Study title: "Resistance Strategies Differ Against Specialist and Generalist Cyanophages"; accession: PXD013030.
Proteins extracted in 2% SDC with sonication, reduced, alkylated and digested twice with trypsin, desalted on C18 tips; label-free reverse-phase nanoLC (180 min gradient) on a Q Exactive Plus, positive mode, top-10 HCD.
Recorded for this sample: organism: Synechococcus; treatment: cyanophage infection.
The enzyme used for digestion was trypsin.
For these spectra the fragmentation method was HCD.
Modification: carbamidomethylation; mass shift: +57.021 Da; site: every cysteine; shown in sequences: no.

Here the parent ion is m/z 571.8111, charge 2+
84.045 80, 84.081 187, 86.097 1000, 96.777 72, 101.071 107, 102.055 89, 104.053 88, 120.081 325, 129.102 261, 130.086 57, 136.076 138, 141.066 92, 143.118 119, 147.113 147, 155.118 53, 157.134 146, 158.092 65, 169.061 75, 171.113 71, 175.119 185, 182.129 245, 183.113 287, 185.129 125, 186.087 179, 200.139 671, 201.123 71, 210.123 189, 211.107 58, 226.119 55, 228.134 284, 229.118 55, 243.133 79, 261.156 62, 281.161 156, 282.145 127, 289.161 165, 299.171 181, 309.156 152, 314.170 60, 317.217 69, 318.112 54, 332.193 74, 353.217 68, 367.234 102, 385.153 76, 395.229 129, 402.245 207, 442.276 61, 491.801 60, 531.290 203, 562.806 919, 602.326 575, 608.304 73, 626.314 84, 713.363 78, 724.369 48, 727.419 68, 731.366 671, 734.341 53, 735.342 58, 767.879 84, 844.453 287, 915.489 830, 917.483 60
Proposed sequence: QVALEAELGGR
Conf.: 0.99
Other contenders: -
Cleavages seen: 8 of 10
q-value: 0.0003
Order not shown by the fragments: Q1-V2
What each peak is: 86.097 imm(L/I) | 562.806 p-H2O++ | 915.489 y9 | 200.139 a2 | 731.366 y7 | 602.326 y6 | 844.453 y8 | 228.134 b2 | 402.245 y4 | 531.290 y5 | 210.123 b2-H2O | 175.119 y1 | 299.171 b3 | 289.161 y3 | 281.161 b3-H2O | 157.134 int(AL-CO) | 395.229 b4-NH3 | 282.145 b3-NH3 | 185.129 int(AL) | 143.118 int(VA-CO) | 101.071 a1 | 102.055 imm(E) | 84.045 imm(E-H2O) | 243.133 int(LE) | 713.363 y7-H2O | 171.113 int(VA) | 158.092 y1-NH3 | 314.170 int(ALE) | 211.107 b2-NH3